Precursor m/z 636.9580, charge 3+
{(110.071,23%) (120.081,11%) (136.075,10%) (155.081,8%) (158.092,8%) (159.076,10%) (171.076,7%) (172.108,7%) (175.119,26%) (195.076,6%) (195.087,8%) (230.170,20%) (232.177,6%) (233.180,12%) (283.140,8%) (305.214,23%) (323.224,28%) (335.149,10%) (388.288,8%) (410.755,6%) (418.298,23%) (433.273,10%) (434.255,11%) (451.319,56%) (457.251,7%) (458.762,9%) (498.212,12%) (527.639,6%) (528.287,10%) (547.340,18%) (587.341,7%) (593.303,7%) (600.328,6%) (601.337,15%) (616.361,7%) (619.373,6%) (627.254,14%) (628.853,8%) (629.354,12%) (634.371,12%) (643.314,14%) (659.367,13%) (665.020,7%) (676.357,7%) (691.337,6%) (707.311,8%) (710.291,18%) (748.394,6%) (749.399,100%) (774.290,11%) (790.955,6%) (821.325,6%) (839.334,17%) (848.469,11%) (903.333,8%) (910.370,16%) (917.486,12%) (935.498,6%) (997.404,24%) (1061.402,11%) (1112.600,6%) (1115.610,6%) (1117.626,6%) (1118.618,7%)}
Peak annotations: b4 = 749.399 | y1 = 175.119 | y8-CH4SO = 997.404 | tag ion = 305.214 | b1 = 418.298 | b2 = 547.340 | y5-CH4SO = 710.291 | y6-CH4SO = 839.334 | y7-CH4SO = 910.370 | y4 = 627.254 | y3 = 498.212 | b3 = 634.371 | b6-H2O = 917.486 | y5 = 774.290 | b5 = 848.469 | y8 = 1061.402 | y2 = 335.149 | imm Y = 136.075 | y6 = 903.333 | y1-NH3 = 158.092 | b3-H2O = 616.361 | b6 = 935.498
Top candidate: [TMTpro]-LESDVSAQ[Deamidated]M[Oxidation]EYC[Carbamidomethyl]R 99%
Modifications: a TMTpro tag on the N-terminus, deamidation on Q8, oxidation on M9 and carbamidomethylation on C12 | Elemental formula: C72[13C]7H126N18[15N]2O30S2 | Precursor error: -2.3 ppm | Bond coverage: 12 of 12 | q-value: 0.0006 | Source protein: Fibrinogen beta chain (FGB, P02675) | Protein positions: 212-224 | Species: Homo sapiens | Precursor neutral mass: 1907.852 Da | Residues whose order the peaks leave open: none

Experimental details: Sample species: Homo sapiens. Protein digestion was performed with trypsin. Fragmentation was carried out by HCD, with Orbitrap Exploris 480 as the instrument.